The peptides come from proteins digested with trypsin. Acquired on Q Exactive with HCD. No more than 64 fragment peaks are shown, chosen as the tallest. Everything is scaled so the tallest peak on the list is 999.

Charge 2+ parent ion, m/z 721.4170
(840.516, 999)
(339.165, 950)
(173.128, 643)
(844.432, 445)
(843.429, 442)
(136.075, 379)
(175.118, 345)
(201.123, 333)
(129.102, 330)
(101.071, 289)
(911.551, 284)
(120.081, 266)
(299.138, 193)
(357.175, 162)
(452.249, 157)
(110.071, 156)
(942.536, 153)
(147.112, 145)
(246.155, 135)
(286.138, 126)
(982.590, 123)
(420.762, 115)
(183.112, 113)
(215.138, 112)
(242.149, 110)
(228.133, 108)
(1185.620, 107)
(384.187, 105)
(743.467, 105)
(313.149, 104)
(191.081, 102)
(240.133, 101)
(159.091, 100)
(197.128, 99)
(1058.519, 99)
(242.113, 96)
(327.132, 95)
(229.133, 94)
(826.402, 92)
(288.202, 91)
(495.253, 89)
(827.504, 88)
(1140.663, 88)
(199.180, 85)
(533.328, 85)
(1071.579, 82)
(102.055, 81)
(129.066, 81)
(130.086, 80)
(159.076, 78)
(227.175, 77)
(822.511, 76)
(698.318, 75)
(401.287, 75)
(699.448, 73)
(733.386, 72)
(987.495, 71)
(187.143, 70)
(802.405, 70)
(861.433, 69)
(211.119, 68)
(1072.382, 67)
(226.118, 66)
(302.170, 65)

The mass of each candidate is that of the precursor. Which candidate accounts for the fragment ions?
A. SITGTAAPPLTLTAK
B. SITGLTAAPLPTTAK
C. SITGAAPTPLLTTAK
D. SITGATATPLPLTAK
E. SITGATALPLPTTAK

A. Looking at matched b and y ions, we get 10 for A, 4 for B, 6 for C, 7 for D and 7 for E.

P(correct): 99%
Labelled peaks: 147.112 -> y1, 533.328 -> y5, 743.467 -> y7, 840.516 -> y8, 420.762 -> y8++, 911.551 -> y9, 982.590 -> y10, 1140.663 -> y12, 201.123 -> b2, 302.170 -> b3, 129.102 -> y1-H2O, 130.086 -> y1-NH3, 822.511 -> y8-H2O, 183.112 -> b2-H2O, 173.128 -> a2, 240.133 -> int(AAP)